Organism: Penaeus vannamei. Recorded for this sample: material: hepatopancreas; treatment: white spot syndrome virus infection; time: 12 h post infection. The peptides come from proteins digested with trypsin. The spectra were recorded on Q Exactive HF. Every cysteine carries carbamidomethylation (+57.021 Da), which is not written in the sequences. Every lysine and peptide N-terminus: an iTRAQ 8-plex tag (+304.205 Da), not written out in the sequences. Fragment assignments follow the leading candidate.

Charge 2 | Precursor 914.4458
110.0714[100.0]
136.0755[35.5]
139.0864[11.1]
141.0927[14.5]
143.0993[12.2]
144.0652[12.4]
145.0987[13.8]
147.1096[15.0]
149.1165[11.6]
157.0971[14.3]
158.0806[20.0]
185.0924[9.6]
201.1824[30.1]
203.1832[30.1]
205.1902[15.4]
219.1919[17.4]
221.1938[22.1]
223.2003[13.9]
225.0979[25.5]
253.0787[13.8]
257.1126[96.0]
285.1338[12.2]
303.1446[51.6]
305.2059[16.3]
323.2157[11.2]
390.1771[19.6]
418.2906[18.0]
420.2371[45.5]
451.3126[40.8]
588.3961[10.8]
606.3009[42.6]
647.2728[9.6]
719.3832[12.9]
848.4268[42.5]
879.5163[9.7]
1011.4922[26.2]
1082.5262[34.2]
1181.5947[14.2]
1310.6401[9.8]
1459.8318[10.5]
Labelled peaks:
- 110.07: Imm-H
- 136.08: Imm-Y
- 225.10: SH internal
- 285.13: y_2-H2O
- 303.14: y_2
- 390.18: y_3
- 420.24: b_1
- 606.30: b_3
- 647.27: y_5
- 719.38: b_4
- 848.43: b_5
- 1011.49: b_6
- 1082.53: b_7
- 1181.59: b_8
- 1310.64: b_9
Call: DADLEYAVEQSHF
Estimated confidence: 0.99
Close rivals: none in contention
Elemental formula: C74[13C]7H118N19[15N]O28
Mass error: +7.7 ppm
Backbone bonds with an ion: 10 of 12
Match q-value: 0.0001
Protein's organism: Penaeus vannamei
Measured neutral mass: 1826.877 Da
Termini: one end was not made by the enzyme
Residues whose order the peaks leave open: A2-D3, H12-F13